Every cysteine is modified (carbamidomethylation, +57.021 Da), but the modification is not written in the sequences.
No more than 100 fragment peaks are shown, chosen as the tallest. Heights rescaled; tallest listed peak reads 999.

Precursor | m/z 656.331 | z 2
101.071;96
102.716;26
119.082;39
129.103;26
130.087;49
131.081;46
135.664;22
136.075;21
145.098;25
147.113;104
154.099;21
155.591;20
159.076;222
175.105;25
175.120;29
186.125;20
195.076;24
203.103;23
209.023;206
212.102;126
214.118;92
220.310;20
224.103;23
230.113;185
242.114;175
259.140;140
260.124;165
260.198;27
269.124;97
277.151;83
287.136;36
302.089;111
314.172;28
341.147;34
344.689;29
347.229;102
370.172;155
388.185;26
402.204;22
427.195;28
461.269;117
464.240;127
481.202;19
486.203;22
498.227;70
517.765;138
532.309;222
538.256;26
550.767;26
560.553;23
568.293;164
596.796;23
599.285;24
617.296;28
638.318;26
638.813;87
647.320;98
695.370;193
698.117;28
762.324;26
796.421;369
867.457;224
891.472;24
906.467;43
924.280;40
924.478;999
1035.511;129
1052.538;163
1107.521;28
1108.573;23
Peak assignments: 924.478 y9 | 796.421 y7 | 867.457 y8 | 532.309 y5 | 159.076 b2 | 695.370 y6 | 230.113 internal TQ | 242.114 b3-H2O | 260.124 b3 | 568.293 y11-H2O²⁺ | 1052.538 y10 | 370.172 b4-H2O | 517.765 y10-H2O²⁺ | 1035.511 y10-NH3 | 212.102 internal TQ-H2O | 461.269 y4 | 147.113 y1 | 347.229 y3 | 647.320 prec-H2O²⁺ | 269.124 internal GTQ-H2O | 101.071 imm. Q | 498.227 b6-H2O | 130.087 y1-NH3 | 131.081 a2 | 906.467 y9-H2O | 287.136 internal GTQ | 617.296 b7 | 427.195 b5-H2O | 260.198 y2 | 388.185 b4 | 129.103 y1-H2O | 596.796 y12-H2O²⁺ | 136.075 imm. Y
Top candidate: TGTQGATYANSIK
How sure: likely
Lower-ranked matches: TGTQGATYANSLK [long shot]
Neutral mass: 1310.647 Da

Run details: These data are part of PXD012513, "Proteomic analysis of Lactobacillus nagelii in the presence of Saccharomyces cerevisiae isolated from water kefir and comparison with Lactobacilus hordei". Experimental condition: organism: Liquorilactobacillus hordei; strain: TMW 1.1822; material: whole culture cells; treatment: none (single culture); time: 10 hour; medium: water kefir medium. The peptides result from digestion with trypsin. Acquisition: HCD on Q Exactive HF.